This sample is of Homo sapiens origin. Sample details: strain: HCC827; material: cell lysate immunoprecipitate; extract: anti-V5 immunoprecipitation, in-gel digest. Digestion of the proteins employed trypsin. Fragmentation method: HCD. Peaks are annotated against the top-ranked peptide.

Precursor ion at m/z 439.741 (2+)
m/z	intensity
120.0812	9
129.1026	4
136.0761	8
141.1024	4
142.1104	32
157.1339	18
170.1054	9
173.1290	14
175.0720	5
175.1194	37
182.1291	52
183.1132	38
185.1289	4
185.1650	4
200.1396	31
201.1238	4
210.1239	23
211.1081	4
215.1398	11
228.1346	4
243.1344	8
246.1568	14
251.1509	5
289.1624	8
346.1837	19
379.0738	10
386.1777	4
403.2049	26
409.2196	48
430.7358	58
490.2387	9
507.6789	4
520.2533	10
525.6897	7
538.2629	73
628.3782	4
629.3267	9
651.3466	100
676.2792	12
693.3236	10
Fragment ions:
ion	m/z
imm. Y	136.08
y1+	175.12
a2+	200.14
b2-H2O+	210.12
b2-NH3+	211.11
internal-IE-CO	215.14
b2+	228.13
internal-IE	243.13
y2+	246.16
y3+	409.22
parent-H2O++	430.74
y4-H2O+	520.25
y4+	538.26
y5+	651.35
ID: QVIEYAR
ID confidence: 0.99
Runners-up: nothing close
Calculated mass: 877.4658 Da | Share of listed intensity explained: 57% | Bonds covered: 5 of 6 | Source protein: 26S proteasome non-ATPase regulatory subunit 8 (PSMD8, P48556) | Location: 338-344 | Residues whose order the peaks leave open: Q1-V2